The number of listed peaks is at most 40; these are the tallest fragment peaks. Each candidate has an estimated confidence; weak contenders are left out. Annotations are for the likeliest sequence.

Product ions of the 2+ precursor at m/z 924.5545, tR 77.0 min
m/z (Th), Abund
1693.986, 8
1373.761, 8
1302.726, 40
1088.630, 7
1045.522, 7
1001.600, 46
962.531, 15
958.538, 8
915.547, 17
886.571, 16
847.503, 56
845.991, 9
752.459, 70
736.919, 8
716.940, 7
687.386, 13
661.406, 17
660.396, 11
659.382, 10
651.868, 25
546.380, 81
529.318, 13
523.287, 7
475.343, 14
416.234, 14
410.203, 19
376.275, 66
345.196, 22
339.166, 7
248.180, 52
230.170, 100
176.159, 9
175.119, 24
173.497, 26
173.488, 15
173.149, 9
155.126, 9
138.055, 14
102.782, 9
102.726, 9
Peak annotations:
230.17,whole tag
345.20,b1
376.28,y1
416.23,b2
475.34,y2
529.32,b3
546.38,y3
651.87,b8^2+
660.40,y8^2+
661.41,y4
687.39,b9^2+
716.94,y9^2+
736.92,b10^2+
752.46,y10^2+
847.50,y6
886.57,b4
915.55,parent-H2O^2+
962.53,y7
1001.60,b5
1088.63,b6
1302.73,b8
1373.76,b9
Proposed sequence: (+229.16)-DALK(+229.16)DSVDAVK(+229.16)
Certainty: near certain
Mods: a TMT 6/10/11-plex tag on the N-terminus, a TMT 6/10/11-plex tag on K4 and a TMT 6/10/11-plex tag on K11
Elemental formula: C73[13C]12H145N16[15N]3O25
Theoretical neutral mass: 1847.0973 Da
Mass error: -1.5 ppm
Share of listed intensity explained: 73%
Bond coverage: 10 of 10
Precursor neutral mass: 1847.094 Da

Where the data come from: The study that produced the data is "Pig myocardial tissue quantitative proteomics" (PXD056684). The sample comes from Sus scrofa domesticus. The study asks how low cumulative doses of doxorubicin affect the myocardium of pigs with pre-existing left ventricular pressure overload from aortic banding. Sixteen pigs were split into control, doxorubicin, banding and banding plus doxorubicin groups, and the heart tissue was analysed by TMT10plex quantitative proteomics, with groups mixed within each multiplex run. Recorded for this sample: strain: Large White; material: myocardial tissue. Proteins were subjected to digestion with trypsin. Spectra from Orbitrap Fusion, fragmentation method HCD.